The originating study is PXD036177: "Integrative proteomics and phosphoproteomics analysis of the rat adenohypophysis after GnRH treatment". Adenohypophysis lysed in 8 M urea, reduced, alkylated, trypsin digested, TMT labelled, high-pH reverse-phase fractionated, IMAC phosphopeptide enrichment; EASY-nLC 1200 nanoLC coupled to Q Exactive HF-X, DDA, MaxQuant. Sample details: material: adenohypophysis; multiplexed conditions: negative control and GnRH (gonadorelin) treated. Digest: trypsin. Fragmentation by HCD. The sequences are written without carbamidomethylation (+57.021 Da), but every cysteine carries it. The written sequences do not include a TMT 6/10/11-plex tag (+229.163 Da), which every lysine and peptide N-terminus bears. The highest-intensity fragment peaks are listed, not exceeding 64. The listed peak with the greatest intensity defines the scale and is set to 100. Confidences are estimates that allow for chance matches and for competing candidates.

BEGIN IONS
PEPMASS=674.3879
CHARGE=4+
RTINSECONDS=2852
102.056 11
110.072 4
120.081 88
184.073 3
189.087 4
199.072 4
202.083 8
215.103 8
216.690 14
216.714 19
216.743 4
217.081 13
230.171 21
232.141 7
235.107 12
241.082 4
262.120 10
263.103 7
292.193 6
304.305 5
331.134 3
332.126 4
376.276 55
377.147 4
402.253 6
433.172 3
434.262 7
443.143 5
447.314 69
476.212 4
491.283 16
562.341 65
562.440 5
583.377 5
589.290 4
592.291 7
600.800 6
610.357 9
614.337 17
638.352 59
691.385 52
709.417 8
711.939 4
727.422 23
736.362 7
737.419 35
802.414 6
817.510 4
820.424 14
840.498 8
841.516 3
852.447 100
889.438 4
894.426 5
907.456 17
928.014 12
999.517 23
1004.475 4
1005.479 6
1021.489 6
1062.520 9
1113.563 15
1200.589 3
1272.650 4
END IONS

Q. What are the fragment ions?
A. y2 at 232.141; y4 at 476.212; y5 at 589.290; y6 at 736.362; y8 at 894.426; y10 at 1062.520; y12 at 1272.650; y15++ at 928.014; b2 at 402.253; b4 at 614.337; b5 at 727.422; b6 at 840.498; b9++ at 711.939; b5-H2O at 709.417; PQK internal at 583.377; immonium E at 102.056; immonium F at 120.081; whole tag at 230.171

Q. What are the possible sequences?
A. TAPDLLPQKPLPASAFIEDGR
Assignment confidence: 0.99
Likely interfering peptide: GFGFVDFNSEEDAK (3+, m/z 674.01): y1 at 376.276; b2 at 434.262; y2 at 447.314; b3 at 491.283; y3 at 562.341; b4 at 638.352; y4 at 691.385; b5 at 737.419; y5 at 820.424; b6 at 852.447; y6 at 907.456; b7 at 999.517; b9 at 1200.589